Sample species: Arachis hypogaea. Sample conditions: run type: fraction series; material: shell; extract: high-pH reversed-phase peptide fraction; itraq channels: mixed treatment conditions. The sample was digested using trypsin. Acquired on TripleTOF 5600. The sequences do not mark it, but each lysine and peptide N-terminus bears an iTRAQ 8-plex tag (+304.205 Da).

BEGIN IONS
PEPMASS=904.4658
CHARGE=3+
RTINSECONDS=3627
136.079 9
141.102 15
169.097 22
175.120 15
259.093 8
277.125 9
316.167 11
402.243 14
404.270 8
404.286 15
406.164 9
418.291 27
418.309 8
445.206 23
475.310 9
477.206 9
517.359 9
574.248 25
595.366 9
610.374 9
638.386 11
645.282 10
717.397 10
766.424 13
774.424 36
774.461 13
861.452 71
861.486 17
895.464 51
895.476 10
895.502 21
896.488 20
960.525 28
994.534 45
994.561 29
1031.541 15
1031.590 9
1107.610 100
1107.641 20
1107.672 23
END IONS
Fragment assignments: 175.120 is y1 +R, 402.243 is y4 +GGI, 717.397 is y7 +MAL, 774.424 is y8 +G, 861.452 is y9 +S, 960.525 is y10 +V, 1031.541 is y11 +A, 418.291 is b1 +I, 475.310 is b2 +G, 638.386 is b3 +Y, 766.424 is b4 +Q, 895.476 is b5 +E, 994.561 is b6 +V, 1107.641 is b7 +I, 610.374 is a3, 316.167 is int. MAL, 445.206 is int. PAFE, 574.248 is int. PAFEE, 645.282 is int. PAFEEA
Rank 1: IGYQEVIPAFEEAVSGMALGGIR, probability 0.99
Mods: only the fixed ones; Formula: C115[13C]7H195N30[15N]O36S; Calculated mass: 2710.4307 Da; Precursor mass error: -20.3 ppm; Bonds covered: 14 of 22; Protein match: peptidylprolyl isomerase (Ahy_A04g017077, A0A445D9U1); Residues: 178-200; Organism: Arachis hypogaea; Precursor neutral mass: 2710.376 Da; Residues the ladder does not order: P8-E12, M17-L19, G20-I22